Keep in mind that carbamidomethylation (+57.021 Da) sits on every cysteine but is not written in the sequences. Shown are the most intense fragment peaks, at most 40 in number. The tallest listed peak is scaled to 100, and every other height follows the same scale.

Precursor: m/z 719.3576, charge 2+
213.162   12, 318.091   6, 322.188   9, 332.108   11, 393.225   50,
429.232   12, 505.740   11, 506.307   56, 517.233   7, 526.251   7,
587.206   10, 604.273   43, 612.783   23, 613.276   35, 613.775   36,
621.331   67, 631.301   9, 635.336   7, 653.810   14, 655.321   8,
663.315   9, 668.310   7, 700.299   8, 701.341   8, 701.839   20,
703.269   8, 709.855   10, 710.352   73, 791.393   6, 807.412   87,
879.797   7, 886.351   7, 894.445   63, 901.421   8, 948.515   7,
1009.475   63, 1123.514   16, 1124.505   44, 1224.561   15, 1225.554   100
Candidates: {"IVTDDSWDIAFR": "highly likely"}
Formula: C65H96N16O21; Error: +4.9 ppm; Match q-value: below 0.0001; From protein: HmuY domain containing protein (NU08_4354, A0A444VSK2); Stretches of unproven order: I1-V2, F11-R12
Labelled peaks:
  213.16 b_2
  318.09 internal-DDS
  322.19 y_2
  332.11 internal-TDD
  393.23 y_3
  429.23 b_4
  506.31 y_4
  526.25 b_5-H2O
  604.27 y_10-H2O++
  613.28 y_10++
  613.78 y_10++ 13C
  621.33 y_5
  631.30 b_6
  653.81 y_11-H2O++
  710.35 precursor-H2O++
  807.41 y_6
  894.45 y_7
  1009.48 y_8
  1124.51 y_9
  1225.55 y_10

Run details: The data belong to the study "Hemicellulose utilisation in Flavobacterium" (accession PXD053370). Origin (species): Flavobacterium sp. F52. Sample conditions: strain: DSM2064 (UW101); material: whole cells; medium: minimal A medium with xyloglucan. Enzyme used for proteolysis: trypsin. The instrument was Orbitrap Fusion.